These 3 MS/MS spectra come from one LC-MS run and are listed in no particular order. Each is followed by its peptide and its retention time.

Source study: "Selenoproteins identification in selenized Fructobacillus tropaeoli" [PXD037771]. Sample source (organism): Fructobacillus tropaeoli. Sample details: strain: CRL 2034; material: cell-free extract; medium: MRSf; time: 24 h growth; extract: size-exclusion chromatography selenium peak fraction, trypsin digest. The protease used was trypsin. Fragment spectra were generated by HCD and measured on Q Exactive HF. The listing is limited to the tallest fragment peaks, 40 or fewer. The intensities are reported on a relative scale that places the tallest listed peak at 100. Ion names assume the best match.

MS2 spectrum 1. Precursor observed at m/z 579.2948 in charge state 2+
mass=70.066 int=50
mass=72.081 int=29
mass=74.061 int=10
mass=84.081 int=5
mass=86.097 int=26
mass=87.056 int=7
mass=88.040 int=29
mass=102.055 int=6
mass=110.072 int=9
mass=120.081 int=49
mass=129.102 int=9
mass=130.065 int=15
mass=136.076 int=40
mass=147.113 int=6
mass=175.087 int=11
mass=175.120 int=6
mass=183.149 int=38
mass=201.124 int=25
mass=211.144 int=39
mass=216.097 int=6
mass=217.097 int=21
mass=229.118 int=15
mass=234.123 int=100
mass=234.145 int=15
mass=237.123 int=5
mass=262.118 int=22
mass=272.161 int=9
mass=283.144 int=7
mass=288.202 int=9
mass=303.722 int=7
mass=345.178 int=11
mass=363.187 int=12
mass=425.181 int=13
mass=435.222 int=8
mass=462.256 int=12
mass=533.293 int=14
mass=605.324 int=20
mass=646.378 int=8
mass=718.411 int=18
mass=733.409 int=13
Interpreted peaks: y1 +K 147.113; y2 +S 234.145; y3 +E 363.187; y4 +V 462.256; y5 +A 533.293; y6 +L 646.378; y7 +S 733.409; b2 +NF 262.118; b3 +Y 425.181; y1-18 129.102; y3-18 345.178; a1 87.056; a2 234.123; internal-SL 201.124; internal-VE 229.118; internal-SLA 272.161; internal-YSLA 435.222; imm(V) 72.081; imm(K-17) 84.081; imm(L/I) 86.097; imm(E) 102.055; imm(F) 120.081; imm(Y) 136.076
Interpretation: NFYSLAVESK
How sure: 99%
RT: 46.4 min

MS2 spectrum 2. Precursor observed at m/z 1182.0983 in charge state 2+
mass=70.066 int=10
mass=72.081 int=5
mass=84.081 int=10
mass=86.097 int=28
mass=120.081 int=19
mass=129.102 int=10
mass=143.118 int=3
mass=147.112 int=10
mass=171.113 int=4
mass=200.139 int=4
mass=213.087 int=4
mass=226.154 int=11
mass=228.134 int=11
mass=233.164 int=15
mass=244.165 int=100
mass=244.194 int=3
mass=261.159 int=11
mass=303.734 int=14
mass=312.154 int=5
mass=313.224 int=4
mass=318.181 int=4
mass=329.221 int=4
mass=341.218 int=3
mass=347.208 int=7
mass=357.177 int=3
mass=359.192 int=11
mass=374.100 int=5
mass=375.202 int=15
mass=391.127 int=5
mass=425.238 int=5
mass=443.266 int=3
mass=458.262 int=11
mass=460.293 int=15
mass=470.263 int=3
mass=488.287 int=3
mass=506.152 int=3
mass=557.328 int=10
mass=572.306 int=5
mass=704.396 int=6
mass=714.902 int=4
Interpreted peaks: y1 +K 147.112; y2 +P 244.165; y3 +D 359.192; y4 +V 458.262; y5 +V 557.328; y6 +F 704.396; b2 +FL 261.159; b3 +G 318.181; b4 +G 375.202; b5 +I 488.287; y1-18 129.102; y2-18 226.154; a2 233.164; a4 347.208; a5 460.293; internal-LG-28 143.118; internal-LG 171.113; internal-PD 213.087; internal-LGG 228.134; internal-PDV 312.154; internal-LGGI 341.218; internal-QDL 357.177; internal-DM[Oxidation]Q 391.127; internal-LPDV 425.238; internal-DM[Oxidation]QD 506.152; internal-PDVLF 572.306; imm(P) 70.066; imm(V) 72.081; imm(K-17) 84.081; imm(L/I) 86.097; imm(F) 120.081
Interpretation: FLGGIEDM[Oxidation]QDLPDVLFVVDPK
How sure: 99%
RT: 74.4 min

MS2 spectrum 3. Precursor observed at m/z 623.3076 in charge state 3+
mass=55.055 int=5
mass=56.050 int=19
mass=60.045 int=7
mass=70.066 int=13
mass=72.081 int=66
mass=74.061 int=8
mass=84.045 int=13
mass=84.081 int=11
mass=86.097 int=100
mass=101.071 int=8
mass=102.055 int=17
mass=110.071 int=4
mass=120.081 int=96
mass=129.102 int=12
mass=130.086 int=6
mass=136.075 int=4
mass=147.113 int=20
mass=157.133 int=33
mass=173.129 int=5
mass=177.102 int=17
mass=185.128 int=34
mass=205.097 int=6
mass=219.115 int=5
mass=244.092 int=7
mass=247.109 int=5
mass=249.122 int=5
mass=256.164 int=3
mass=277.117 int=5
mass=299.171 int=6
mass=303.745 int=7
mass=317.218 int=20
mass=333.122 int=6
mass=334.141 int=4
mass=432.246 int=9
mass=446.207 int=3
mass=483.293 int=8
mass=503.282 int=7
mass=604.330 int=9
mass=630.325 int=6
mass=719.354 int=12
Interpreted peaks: y1 +K 147.113; y1^2+ 74.061; y3 +GI 317.218; y4 +D 432.246; y5 +A 503.282; y6 +T 604.330; y7 +D 719.354; b2 +LA 185.128; b5 +LGQ 483.293; b6 +M[Oxidation] 630.325; y1-18 129.102; y1-17 130.086; a2 157.133; internal-GF-28 177.102; internal-GF 205.097; internal-M[Oxidation]V-28 219.115; internal-ADG 244.092; internal-M[Oxidation]V 247.109; internal-FE-28 249.122; internal-FE 277.117; internal-LGQ 299.171; internal-GQM[Oxidation] 333.122; internal-M[Oxidation]VS 334.141; internal-LGQM[Oxidation] 446.207; imm(S) 60.045; imm(V) 72.081; imm(E-18) 84.045; imm(K-17) 84.081; imm(L/I) 86.097; imm(Q) 101.071; imm(E) 102.055; imm(F) 120.081
Interpretation: LALGQM[Oxidation]VSGFEDTADGIK
How sure: 99%
RT: 52.3 min